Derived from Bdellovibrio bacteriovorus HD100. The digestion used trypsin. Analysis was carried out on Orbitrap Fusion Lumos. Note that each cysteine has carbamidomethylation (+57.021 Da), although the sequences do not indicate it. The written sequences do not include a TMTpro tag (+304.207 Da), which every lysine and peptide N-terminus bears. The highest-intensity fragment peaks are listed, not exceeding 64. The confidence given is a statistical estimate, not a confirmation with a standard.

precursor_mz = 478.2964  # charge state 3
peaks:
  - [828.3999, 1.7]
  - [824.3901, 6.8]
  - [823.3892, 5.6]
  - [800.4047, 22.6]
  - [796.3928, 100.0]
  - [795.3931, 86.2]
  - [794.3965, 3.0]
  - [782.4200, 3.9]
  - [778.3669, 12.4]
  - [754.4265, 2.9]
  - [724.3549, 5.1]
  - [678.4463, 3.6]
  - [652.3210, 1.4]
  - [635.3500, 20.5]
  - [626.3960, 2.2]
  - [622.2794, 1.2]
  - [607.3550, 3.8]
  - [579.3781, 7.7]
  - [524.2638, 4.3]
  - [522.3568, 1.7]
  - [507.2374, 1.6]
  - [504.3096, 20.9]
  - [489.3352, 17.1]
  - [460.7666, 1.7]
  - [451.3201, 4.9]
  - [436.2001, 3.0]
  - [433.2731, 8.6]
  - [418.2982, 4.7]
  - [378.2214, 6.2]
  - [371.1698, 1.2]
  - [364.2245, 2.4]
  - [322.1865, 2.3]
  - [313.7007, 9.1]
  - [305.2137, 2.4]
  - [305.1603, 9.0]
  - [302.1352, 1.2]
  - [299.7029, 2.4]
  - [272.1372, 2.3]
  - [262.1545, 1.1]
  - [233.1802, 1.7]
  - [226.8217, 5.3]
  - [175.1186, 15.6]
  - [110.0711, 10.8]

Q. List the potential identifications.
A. LAHEVGAK
Conf.: 99%
Other candidates: none in contention

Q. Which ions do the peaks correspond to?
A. 451.32 = y1, 522.36 = y2, 579.38 = y3, 678.45 = y4, 418.30 = b1, 489.34 = b2, 626.40 = b3, 313.70 = b3^2, 378.22 = b4^2, 110.07 = immonium H, 305.21 = tag ion

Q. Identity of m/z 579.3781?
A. m/z 579.3781: y3, the last 3 residues (GAK), charge 1+.

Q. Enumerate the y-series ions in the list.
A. y1, y2, y3 and y4.